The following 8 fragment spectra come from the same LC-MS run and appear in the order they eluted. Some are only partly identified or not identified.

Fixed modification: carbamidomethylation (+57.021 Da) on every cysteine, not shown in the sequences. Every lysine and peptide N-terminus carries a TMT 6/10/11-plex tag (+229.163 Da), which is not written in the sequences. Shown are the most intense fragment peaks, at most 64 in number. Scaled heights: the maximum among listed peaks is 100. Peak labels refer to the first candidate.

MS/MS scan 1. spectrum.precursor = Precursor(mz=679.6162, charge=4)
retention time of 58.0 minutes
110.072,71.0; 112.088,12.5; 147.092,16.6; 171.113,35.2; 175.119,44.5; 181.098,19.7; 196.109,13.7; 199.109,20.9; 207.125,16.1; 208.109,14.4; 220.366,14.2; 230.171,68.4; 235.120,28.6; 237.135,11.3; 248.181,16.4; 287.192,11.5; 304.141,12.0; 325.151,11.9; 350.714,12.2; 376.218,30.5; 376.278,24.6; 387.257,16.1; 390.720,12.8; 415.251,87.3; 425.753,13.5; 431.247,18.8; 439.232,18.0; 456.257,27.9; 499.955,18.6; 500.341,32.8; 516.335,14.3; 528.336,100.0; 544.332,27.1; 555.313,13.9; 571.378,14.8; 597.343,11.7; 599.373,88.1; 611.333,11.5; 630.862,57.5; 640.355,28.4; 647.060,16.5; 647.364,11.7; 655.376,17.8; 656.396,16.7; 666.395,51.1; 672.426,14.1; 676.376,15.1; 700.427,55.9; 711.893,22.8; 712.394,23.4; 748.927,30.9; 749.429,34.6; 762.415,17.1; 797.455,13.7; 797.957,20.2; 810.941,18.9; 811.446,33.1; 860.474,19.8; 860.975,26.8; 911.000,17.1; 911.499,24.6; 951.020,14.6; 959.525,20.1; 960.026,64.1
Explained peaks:
* 175.12 = y1
* 456.26 = y4
* 666.40 = y6
* 630.86 = y11^2
* 748.93 = y13^2
* 797.46 = y14^2
* 287.19 = b1
* 415.25 = b2
* 528.34 = b3
* 599.37 = b4
* 700.43 = b5
* 439.23 = y4-NH3
* 860.47 = y16-H3PO4^2
* 911.00 = y17-H3PO4^2
* 959.53 = y18-H3PO4^2
* 387.26 = a2
* 500.34 = a3
* 571.38 = a4
* 672.43 = a5
* 171.11 = int(TP-CO)
* 181.10 = int(TP-H2O)
* 199.11 = int(TP)
* 207.13 = int(PH-CO)
* 235.12 = int(PH)
* 237.14 = int(HV)
* 110.07 = Imm-H
* 112.09 = Imm-R-NH3
* 230.17 = cleaved tag
* 749.43 = y13^2 13C
* 797.96 = y14^2 13C
* 860.98 = y16-H3PO4^2 13C
* 911.50 = y17-H3PO4^2 13C
Match: GQLATPTGS[+79.9663]PHVTTVHRPLPPSR [high]
Observed mass: 2714.436 Da

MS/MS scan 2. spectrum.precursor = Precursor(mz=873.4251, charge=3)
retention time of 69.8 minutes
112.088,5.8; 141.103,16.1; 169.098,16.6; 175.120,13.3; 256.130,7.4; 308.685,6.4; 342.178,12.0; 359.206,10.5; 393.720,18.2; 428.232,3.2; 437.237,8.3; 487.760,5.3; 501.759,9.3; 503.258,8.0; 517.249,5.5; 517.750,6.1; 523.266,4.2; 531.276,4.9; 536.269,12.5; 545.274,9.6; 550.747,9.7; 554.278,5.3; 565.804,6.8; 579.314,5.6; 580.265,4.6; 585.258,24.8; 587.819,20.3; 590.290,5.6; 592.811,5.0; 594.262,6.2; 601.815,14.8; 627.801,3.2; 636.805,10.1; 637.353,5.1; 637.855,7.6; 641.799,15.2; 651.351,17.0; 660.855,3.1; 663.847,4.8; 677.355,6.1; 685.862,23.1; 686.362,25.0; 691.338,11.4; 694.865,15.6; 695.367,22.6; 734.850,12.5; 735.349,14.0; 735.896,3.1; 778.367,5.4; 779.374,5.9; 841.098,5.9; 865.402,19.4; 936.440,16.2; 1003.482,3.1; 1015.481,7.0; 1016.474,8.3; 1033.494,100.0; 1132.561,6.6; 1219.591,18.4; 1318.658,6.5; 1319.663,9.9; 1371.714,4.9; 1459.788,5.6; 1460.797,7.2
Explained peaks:
* 175.12 = y1
* 503.26 = y5
* 590.29 = y6
* 691.34 = y7
* 778.37 = y8
* 865.40 = y9
* 936.44 = y10
* 1033.49 = y11
* 517.25 = y11^2
* 1132.56 = y12
* 1219.59 = y13
* 1318.66 = y14
* 308.69 = b3^2
* 550.75 = b7^2
* 594.26 = b8^2
* 342.18 = y3-NH3
* 1015.48 = y11-H2O
* 1016.47 = y11-NH3
* 393.72 = b5-H3PO4^2
* 437.24 = b6-H3PO4^2
* 501.76 = b7-H3PO4^2
* 545.27 = b8-H3PO4^2
* 585.26 = b8-H2O^2
* 601.82 = b9-H3PO4^2
* 641.80 = b9-H2O^2
* 651.35 = b10-H3PO4^2
* 694.87 = b11-H3PO4^2
* 734.85 = b11-H2O^2
* 735.35 = b11-NH3^2
* 141.10 = int(PA-CO)
* 169.10 = int(PA)
* 256.13 = int(PAS)
* 359.21 = int(TRT)
* 112.09 = Imm-R-NH3
* 517.75 = y11^2 13C
* 695.37 = b11-H3PO4^2 13C
* 1319.66 = y14 13C
Match: ETRTS[+79.9663]SESIVSVPASSTSGSPSR [low]; alternatively ETRT[+79.9663]SSESIVSVPASSTSGSPSR [very low]; alternatively ETRTSS[+79.9663]ESIVSVPASSTSGSPSR [very low]
The peaks do not settle the modification site.
Observed mass: 2617.253 Da

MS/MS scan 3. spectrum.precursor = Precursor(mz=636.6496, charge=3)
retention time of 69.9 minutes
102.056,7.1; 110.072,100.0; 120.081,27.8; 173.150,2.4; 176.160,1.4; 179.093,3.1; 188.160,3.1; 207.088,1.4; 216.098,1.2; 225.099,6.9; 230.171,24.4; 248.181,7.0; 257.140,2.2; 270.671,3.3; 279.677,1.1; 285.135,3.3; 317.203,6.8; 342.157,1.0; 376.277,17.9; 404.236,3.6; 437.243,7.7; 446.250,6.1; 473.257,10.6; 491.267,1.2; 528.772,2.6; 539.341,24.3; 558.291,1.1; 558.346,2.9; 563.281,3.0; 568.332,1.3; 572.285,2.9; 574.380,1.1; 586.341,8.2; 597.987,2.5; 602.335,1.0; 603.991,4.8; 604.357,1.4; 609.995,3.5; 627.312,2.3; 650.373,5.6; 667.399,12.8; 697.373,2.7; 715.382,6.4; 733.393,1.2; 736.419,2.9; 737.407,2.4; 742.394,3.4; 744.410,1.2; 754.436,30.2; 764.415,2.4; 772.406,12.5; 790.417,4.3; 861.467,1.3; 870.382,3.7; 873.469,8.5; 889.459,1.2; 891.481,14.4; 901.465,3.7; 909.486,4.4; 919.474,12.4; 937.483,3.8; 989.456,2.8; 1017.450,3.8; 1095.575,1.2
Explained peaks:
* 376.28 = y1
* 539.34 = y2
* 667.40 = y3
* 754.44 = y4
* 891.48 = y5
* 446.25 = y5^2
* 1095.58 = y7
* 317.20 = b1
* 404.24 = b2
* 870.38 = b6
* 1017.45 = b7
* 650.37 = y3-NH3
* 736.42 = y4-H2O
* 737.41 = y4-NH3
* 437.24 = y5-H2O^2
* 473.26 = b3-H3PO4
* 586.34 = b4-H3PO4
* 715.38 = b5-H3PO4
* 772.41 = b6-H3PO4
* 919.47 = b7-H3PO4
* 528.77 = b8-H3PO4^2
* 572.29 = b9-H3PO4^2
* 989.46 = a7
* 603.99 = precursor-H3PO4^3
* 207.09 = int(HS-H2O)
* 216.10 = int(SQ)
* 225.10 = int(HS)
* 257.14 = int(FH-CO)
* 285.14 = int(FH)
* 342.16 = int(GFH)
* 102.06 = Imm-E
* 110.07 = Imm-H
* 120.08 = Imm-F
* 230.17 = cleaved tag
Match: SSS[+79.9663]LEGFHSQYK [high]
Observed mass: 1906.927 Da

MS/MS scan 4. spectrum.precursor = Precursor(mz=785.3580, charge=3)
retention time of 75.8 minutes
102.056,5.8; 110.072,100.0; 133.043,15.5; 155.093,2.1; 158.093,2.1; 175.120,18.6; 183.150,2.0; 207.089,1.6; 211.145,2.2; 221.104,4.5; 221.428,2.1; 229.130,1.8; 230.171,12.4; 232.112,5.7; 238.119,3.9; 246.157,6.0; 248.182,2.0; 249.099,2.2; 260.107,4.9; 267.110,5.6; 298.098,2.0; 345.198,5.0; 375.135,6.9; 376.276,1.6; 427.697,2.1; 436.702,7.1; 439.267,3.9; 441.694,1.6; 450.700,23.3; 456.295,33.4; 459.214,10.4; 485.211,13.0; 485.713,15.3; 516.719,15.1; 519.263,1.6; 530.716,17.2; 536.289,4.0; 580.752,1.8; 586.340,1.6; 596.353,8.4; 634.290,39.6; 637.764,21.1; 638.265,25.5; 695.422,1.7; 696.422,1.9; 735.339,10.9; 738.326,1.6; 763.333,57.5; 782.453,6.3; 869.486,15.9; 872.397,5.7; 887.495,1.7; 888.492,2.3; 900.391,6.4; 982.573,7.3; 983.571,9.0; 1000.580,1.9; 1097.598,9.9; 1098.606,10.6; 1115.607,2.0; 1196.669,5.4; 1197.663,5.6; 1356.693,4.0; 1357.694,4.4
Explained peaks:
* 175.12 = y1
* 246.16 = y2
* 456.30 = y4
* 345.20 = b1
* 519.26 = b3
* 634.29 = b4
* 763.33 = b5
* 900.39 = b6
* 450.70 = b6^2
* 530.72 = b7^2
* 637.76 = b9^2
* 158.09 = y1-NH3
* 229.13 = y2-NH3
* 439.27 = y4-NH3
* 596.35 = y6-H3PO4
* 695.42 = y7-H3PO4
* 782.45 = y8-H3PO4
* 869.49 = y9-H3PO4
* 982.57 = y10-H3PO4
* 1097.60 = y11-H3PO4
* 1196.67 = y12-H3PO4
* 1356.69 = y13-H3PO4
* 441.69 = b6-H2O^2
* 735.34 = a5
* 872.40 = a6
* 183.15 = int(PL-CO)
* 211.15 = int(PL)
* 232.11 = int(CV-CO)
* 249.10 = int(EH-H2O)
* 260.11 = int(CV)
* 267.11 = int(EH)
* 298.10 = int(HC)
* 375.14 = int(CVD)
* 102.06 = Imm-E
* 110.07 = Imm-H
* 133.04 = Imm-C(cam)
* 230.17 = cleaved tag
* 638.27 = b9^2 13C
* 983.57 = y10-H3PO4 13C
* 1098.61 = y11-H3PO4 13C
* 1197.66 = y12-H3PO4 13C
* 1357.69 = y13-H3PO4 13C
Match: DSSDEHCVDISSVGT[+79.9663]PLAR [very high]
Observed mass: 2353.052 Da

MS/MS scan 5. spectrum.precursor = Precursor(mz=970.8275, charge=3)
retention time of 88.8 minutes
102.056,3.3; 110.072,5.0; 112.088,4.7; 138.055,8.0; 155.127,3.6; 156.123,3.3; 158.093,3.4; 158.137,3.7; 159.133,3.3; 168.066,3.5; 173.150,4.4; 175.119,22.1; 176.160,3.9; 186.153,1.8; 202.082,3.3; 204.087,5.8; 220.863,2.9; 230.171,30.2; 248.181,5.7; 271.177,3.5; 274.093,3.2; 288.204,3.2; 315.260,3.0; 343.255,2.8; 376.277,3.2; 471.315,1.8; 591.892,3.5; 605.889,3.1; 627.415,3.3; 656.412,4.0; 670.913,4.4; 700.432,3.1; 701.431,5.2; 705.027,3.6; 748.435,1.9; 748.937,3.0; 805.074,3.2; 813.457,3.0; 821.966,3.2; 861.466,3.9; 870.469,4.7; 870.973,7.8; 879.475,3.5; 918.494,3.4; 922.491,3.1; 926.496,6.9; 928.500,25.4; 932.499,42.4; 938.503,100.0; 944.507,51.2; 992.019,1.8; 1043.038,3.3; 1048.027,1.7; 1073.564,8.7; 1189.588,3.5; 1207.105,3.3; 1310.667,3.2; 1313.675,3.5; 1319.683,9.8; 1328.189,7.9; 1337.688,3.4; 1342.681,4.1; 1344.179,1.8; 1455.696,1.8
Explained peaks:
* 175.12 = y1
* 288.20 = y2
* 701.43 = y6
* 1073.56 = y9
* 343.26 = b1
* 471.32 = b2
* 627.42 = b3
* 605.89 = b6^2
* 158.09 = y1-NH3
* 271.18 = y2-NH3
* 813.46 = y7-NH3
* 748.44 = b9-H3PO4^2
* 870.47 = b11-H3PO4^2
* 992.02 = b13-H3PO4^2
* 1319.68 = b19-H3PO4^2
* 315.26 = a1
* 102.06 = Imm-E
* 112.09 = Imm-R-NH3
* 230.17 = cleaved tag
* 748.94 = b9-H3PO4^2 13C
* 870.97 = b11-H3PO4^2 13C
Match: LQRPKEESS[+79.9663]EDENEVSNILR [low]; alternatively LQRPKEES[+79.9663]SEDENEVSNILR [low]
The peaks do not settle the modification site.
Observed mass: 2909.461 Da

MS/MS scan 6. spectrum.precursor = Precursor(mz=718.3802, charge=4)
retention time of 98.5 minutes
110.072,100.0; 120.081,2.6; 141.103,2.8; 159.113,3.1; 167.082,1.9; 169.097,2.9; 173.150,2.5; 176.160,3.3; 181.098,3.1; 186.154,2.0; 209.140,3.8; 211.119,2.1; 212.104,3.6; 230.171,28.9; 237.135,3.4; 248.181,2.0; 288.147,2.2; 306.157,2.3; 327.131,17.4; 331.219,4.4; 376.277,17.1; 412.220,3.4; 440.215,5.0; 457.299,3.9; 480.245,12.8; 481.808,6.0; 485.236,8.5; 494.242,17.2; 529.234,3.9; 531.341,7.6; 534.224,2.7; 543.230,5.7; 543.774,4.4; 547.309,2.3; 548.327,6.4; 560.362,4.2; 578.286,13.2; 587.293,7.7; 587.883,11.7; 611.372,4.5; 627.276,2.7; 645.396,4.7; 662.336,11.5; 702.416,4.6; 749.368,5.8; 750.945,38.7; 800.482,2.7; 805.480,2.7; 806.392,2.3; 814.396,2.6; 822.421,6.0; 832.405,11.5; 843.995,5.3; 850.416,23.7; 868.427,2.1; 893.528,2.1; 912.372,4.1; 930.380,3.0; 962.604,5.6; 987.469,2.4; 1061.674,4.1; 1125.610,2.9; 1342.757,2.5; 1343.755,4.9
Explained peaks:
* 376.28 = y1
* 548.33 = y3
* 962.60 = y5
* 481.81 = y5^2
* 1061.67 = y6
* 531.34 = y6^2
* 587.88 = y7^2
* 645.40 = y8^2
* 702.42 = y9^2
* 750.95 = y10^2
* 800.48 = y11^2
* 844.00 = y12^2
* 893.53 = y13^2
* 331.22 = b1
* 543.23 = b7^2
* 547.31 = b3-H3PO4
* 627.28 = b3-H2O
* 662.34 = b4-H3PO4
* 749.37 = b5-H3PO4
* 850.42 = b6-H3PO4
* 930.38 = b6-H2O
* 987.47 = b7-H3PO4
* 494.24 = b7-H3PO4^2
* 534.22 = b7-H2O^2
* 543.77 = b8-H3PO4^2
* 587.29 = b9-H3PO4^2
* 209.14 = int(HV-CO)
* 212.10 = int(PN)
* 237.14 = int(HV)
* 327.13 = int(PND)
* 440.22 = int(PNDI)
* 110.07 = Imm-H
* 120.08 = Imm-F
* 230.17 = cleaved tag
Match: TFS[+79.9663]DSTHVSVPNDIVGKGDK [moderate]; alternatively TFSDS[+79.9663]THVSVPNDIVGKGDK [very low]; alternatively T[+79.9663]FSDSTHVSVPNDIVGKGDK [very low]
The peaks do not settle the modification site.
Observed mass: 2869.492 Da

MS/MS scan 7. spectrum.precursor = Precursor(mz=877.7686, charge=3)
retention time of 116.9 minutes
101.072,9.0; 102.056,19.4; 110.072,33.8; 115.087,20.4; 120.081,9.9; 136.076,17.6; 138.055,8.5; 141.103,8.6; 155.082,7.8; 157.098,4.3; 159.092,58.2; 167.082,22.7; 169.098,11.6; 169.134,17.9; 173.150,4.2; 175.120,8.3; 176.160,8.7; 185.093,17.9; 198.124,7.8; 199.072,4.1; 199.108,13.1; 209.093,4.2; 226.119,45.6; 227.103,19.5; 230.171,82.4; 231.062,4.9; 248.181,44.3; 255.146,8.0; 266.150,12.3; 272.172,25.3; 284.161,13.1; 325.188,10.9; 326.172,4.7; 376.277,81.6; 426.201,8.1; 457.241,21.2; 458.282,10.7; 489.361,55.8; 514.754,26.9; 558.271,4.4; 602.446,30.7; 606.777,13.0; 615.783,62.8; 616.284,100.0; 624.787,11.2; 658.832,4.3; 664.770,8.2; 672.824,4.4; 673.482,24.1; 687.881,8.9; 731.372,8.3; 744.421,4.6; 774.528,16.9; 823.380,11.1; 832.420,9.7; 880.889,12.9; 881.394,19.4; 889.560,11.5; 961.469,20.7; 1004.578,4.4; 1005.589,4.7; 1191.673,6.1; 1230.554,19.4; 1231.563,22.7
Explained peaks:
* 376.28 = y1
* 489.36 = y2
* 602.45 = y3
* 673.48 = y4
* 774.53 = y5
* 889.56 = y6
* 1004.58 = y7
* 664.77 = b10^2
* 457.24 = b7-H3PO4^2
* 514.75 = b8-H3PO4^2
* 558.27 = b9-H3PO4^2
* 1230.55 = b10-H3PO4
* 615.78 = b10-H3PO4^2
* 101.07 = Imm-Q
* 159.09 = Imm-W
* 230.17 = cleaved tag
* 1005.59 = y7 13C
* 1231.56 = b10-H3PO4 13C
Match: RGTGQS[+79.9663]DDSDIWDDTALIK [moderate]; alternatively RGT[+79.9663]GQSDDSDIWDDTALIK [very low]
The peaks do not settle the modification site.
Observed mass: 2630.284 Da

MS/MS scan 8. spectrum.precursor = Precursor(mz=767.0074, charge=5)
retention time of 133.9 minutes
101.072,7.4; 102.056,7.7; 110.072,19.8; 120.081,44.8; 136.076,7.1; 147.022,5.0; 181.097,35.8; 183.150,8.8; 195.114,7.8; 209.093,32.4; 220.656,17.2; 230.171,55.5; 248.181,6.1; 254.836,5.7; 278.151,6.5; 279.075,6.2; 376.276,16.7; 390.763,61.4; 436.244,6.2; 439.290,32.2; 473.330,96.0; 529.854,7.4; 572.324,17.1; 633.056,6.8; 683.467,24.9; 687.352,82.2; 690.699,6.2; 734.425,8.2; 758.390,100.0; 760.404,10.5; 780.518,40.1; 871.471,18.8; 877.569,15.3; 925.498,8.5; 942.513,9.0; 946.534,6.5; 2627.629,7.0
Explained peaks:
* 376.28 = y1
* 473.33 = y2
* 683.47 = y4
* 780.52 = y5
* 390.76 = y5^2
* 877.57 = y6
* 439.29 = y6^2
* 572.32 = b4
* 687.35 = b5
* 758.39 = b6
* 871.47 = b7
* 942.51 = b8
* 195.11 = int(PP)
* 279.08 = int(PT[+79.9663])
* 101.07 = Imm-Q
* 102.06 = Imm-E
* 120.08 = Imm-F
* 230.17 = cleaved tag
Match: GAVDDAIAFGEKTDQEGLNASQPT[+79.9663]PPPLPK [low]; alternatively GAVDDAIAFGEKTDQEGLNAS[+79.9663]QPTPPPLPK [very low]; alternatively GAVDDAIAFGEKT[+79.9663]DQEGLNASQPTPPPLPK [very low]
The peaks do not settle the modification site.
Observed mass: 3830.001 Da

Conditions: Taxonomy: Mus musculus. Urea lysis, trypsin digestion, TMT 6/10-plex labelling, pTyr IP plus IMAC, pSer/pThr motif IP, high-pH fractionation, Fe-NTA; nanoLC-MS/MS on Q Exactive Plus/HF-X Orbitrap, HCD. Sample details: method: TMT labelled, phosphopeptide enrichment, LC-MS/MS. The protease here was trypsin. Fragmentation used: HCD.